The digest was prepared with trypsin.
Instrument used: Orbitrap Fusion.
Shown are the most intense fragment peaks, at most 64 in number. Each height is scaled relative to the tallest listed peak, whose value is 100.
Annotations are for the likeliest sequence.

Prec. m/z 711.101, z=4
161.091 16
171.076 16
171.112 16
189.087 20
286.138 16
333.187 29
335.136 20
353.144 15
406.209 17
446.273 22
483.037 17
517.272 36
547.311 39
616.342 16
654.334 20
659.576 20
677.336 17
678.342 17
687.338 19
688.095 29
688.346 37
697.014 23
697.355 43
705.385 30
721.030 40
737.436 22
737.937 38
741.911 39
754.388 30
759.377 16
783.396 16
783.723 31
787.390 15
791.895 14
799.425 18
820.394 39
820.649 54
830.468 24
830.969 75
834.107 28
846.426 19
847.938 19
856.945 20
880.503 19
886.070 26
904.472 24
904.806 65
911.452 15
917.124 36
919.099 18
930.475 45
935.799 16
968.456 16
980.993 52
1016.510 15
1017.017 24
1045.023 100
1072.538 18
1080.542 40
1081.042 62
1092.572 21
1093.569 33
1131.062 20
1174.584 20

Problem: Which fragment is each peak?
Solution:
a2	161.091
b2-H2O	171.076
b2	189.087
int VGE	286.138
y5	517.272
y6	616.342
y17+++	654.334
y19+++	697.014
y13++	741.911
y21+++	754.388
y22+++	783.396
y14++	799.425
y15-H2O++	847.938
y15++	856.945
y16++	930.475
y17++	980.993
y18++	1016.510
y18++ iso1	1017.017
y19++	1045.023
y20++	1080.542
y20++ iso1	1081.042
y21++	1131.062
y22++	1174.584

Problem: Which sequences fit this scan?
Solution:
#1 TSTGFSTAGATFDDIRLFAEHVGEGVR [99%]

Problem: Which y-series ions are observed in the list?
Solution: y5, y6, y13, y14, y15, y16, y17, y18, y19, y20, y21 and y22.

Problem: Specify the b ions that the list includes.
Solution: b2.

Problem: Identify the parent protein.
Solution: Deoxyribose-phosphate aldolase (deoC, C0D4T2, [Clostridium] asparagiforme), residues 154 to 180.

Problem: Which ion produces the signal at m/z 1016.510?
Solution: m/z 1016.510 is y18++: the last 18 residues (ATFDDIRLFAEHVGEGVR), charge 2+.